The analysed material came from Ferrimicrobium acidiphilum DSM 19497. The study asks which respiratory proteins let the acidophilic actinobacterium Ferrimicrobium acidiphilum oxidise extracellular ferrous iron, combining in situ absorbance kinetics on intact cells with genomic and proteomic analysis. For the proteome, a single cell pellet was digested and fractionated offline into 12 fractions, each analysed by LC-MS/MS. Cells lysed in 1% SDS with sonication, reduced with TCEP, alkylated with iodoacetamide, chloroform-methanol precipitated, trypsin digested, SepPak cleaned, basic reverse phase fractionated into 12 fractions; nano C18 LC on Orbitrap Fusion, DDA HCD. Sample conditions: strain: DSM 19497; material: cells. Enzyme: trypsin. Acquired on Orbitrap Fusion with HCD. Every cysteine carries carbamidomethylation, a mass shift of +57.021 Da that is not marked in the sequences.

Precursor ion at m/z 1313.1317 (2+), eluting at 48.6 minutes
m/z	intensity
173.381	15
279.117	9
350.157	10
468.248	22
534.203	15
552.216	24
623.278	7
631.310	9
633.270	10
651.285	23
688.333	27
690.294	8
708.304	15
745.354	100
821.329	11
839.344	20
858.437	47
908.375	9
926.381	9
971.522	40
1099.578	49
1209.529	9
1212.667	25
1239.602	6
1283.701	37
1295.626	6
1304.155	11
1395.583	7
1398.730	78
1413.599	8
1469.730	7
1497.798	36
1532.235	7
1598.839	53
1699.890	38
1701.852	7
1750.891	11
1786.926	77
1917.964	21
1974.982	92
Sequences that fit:
* MFASDVGMSTTVDALQLLGGYGYTK 99%
Modified residues: none; Molecular formula: C116H181N27O38S2; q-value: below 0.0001; Protein match: Acyl-CoA dehydrogenase (acdA3, A0A0D8FWK1); Measured neutral mass: 2624.249 Da; Order taken from the database: M1-F2, S4-D5, G22-K25
Identified fragments:
173.381	15	?
279.117	9	b2
350.157	10	b3
468.248	22	y4
534.203	15	b5-H2O
552.216	24	b5
623.278	7	?
631.310	9	y5
633.270	10	b6-H2O
651.285	23	b6
688.333	27	y6
690.294	8	b7-H2O
708.304	15	b7
745.354	100	y7
821.329	11	b8-H2O
839.344	20	b8
858.437	47	y8
908.375	9	b9-H2O
926.381	9	b9
971.522	40	y9
1099.578	49	y10
1209.529	9	b12-H2O
1212.667	25	y11
1239.602	6	?
1283.701	37	y12
1295.626	6	?
1304.155	11	?
1395.583	7	b14-H2O
1398.730	78	y13
1413.599	8	b14
1469.730	7	?
1497.798	36	y14
1532.235	7	?
1598.839	53	y15
1699.890	38	y16
1701.852	7	?
1750.891	11	?
1786.926	77	y17
1917.964	21	y18
1974.982	92	y19